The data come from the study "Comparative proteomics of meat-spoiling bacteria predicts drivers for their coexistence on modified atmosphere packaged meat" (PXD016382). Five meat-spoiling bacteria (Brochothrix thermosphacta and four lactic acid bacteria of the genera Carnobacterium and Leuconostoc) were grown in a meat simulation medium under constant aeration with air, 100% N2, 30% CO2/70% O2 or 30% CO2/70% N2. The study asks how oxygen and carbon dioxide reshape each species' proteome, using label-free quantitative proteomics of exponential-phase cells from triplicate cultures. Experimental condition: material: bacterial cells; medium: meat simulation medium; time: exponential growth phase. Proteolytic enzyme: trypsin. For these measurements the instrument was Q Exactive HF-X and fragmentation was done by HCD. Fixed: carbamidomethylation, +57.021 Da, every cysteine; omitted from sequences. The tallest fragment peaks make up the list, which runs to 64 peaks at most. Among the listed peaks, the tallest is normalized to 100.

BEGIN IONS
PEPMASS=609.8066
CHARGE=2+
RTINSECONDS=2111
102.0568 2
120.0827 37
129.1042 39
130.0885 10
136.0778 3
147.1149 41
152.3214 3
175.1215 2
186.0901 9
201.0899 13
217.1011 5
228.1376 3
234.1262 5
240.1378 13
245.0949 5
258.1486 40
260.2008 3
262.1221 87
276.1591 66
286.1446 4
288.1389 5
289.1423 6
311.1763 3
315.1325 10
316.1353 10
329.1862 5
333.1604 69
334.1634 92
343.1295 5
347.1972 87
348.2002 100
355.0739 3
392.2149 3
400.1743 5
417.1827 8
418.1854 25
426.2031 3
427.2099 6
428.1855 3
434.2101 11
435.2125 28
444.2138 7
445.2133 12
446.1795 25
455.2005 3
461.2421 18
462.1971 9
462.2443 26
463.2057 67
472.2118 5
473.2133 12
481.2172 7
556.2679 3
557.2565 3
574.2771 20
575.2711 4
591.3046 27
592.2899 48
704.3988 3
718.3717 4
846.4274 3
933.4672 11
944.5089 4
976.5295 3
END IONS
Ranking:
1. DGLSQEELAEK (prob. 99%)
Formula: C50H83N13O22 | Calculated mass: 1217.5776 Da | Error: +17.3 ppm | Matched intensity: 26% | Observed mass: 1217.599 Da | Order not shown by the fragments: D1-L3, E6-L8
Peak annotations:
mz,ion
147.1149,y1
276.1591,y2
347.1972,y3
718.3717,y6
846.4274,y7
933.4672,y8
286.1446,b3
129.1042,y1-H2O
130.0885,y1-NH3
329.1862,y3-H2O
258.1486,a3
102.0568,imm. E